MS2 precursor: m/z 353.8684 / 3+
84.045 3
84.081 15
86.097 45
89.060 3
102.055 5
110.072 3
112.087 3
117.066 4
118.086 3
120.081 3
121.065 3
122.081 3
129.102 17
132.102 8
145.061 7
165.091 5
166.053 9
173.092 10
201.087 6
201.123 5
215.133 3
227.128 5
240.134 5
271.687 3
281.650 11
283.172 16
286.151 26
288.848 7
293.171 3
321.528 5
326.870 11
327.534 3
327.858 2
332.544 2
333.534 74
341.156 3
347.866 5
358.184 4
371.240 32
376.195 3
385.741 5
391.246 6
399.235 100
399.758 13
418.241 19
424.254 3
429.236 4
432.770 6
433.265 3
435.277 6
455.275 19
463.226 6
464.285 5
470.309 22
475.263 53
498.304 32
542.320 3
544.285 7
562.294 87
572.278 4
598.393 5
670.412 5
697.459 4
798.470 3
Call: RELVSGGRSV (confident)
Modifications: none
Calculated monoisotopic mass: 1058.5833 Da
Mass error: +0.1 ppm
Protein's organism: Homo sapiens
Residues whose order the peaks leave open: R1-E2, G7-S9
Interpreted peaks:
imm(E-18): 84.045
imm(L/I): 86.097
imm(E): 102.055
imm(R-17): 112.087
SG-28 internal: 117.066
y1: 118.086
SG internal: 145.061
y6^2: 281.650
b2: 286.151
b5^2: 293.171
precursor-18^3: 347.866
SGGR internal: 358.184
a3: 371.240
b3: 399.235
y4: 418.241
ELVS internal: 429.236
a4: 470.309
y5: 475.263
b4: 498.304
y6-18: 544.285
y6: 562.294

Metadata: The sample was obtained from Homo sapiens. Conditions of this sample: strain: HMy2.C1R transfected with HLA-B*40:02; material: B lymphoblastoid cells; extract: HLA class I-bound peptides (W6/32 immunoaffinity, acid elution). Proteolytic digestion was not part of the sample preparation. The instrument in this experiment was Q Exactive; ions were fragmented by HCD.